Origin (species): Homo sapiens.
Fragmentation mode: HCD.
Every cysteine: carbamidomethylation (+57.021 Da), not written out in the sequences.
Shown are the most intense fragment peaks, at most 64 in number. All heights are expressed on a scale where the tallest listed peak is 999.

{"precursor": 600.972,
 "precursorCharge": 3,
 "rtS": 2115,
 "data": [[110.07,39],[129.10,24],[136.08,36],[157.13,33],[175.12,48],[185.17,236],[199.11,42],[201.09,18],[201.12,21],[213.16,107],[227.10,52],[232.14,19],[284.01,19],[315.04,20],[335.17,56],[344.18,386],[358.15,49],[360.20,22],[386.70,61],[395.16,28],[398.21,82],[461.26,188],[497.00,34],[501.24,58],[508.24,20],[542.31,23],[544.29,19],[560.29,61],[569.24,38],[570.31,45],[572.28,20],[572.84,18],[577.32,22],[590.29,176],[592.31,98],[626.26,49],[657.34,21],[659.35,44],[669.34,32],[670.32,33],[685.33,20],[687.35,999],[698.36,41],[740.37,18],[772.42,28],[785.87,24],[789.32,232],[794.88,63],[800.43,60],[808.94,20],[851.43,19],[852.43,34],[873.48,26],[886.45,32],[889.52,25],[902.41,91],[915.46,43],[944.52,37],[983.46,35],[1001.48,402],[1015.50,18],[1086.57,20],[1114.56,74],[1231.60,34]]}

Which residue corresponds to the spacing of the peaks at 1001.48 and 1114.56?
Gap 113.08: leucine or isoleucine (L/I), residue mass 113.08.

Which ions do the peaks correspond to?
110.07 [imm(H)], 136.08 [imm(Y)], 175.12 [y1], 185.17 [a2], 199.11 [int PE-CO], 213.16 [b2], 227.10 [int PE], 335.17 [y6-H2O(2+)], 344.18 [y6(2+)], 358.15 [int YGH], 360.20 [y3], 461.26 [y4], 501.24 [b9(2+)], 542.31 [a5], 570.31 [b5], 572.28 [y5-H2O], 590.29 [y5], 657.34 [b6], 669.34 [y6-H2O], 670.32 [y6-NH3], 687.35 [y6], 740.37 [b7-H2O], 785.87 [y14-H2O(2+)], 794.88 [y14(2+)], 800.43 [y7], 851.43 [y15(2+)], 886.45 [b8], 915.46 [y8], 983.46 [b9-H2O], 1001.48 [b9], 1086.57 [a10], 1114.56 [b10], 1231.60 [y11]

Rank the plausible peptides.
* VLYGHSTQDLPETNAR | 99%

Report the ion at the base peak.
At m/z 687.35: y6, corresponding to the last 6 residues (PETNAR), charge 1+.

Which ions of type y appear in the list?
y1, y3, y4, y5, y6, y7, y8, y11, y14 and y15.